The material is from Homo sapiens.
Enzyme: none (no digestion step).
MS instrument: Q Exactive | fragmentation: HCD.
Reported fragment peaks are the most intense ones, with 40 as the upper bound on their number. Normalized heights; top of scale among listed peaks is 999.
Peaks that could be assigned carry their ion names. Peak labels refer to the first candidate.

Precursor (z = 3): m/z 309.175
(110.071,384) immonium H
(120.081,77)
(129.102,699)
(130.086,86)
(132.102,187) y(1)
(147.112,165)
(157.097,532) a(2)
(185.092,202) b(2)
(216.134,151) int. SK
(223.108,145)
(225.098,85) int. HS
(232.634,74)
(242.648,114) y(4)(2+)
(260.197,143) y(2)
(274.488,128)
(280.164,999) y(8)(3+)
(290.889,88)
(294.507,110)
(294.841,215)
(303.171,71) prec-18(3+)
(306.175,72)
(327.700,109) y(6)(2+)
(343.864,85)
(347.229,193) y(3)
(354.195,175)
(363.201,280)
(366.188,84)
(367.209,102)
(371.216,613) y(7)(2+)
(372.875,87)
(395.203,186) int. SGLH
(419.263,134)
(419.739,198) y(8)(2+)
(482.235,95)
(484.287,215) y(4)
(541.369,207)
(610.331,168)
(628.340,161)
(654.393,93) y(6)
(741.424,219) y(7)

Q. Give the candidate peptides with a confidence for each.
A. SPSGLHSKL
Assignment confidence: 99%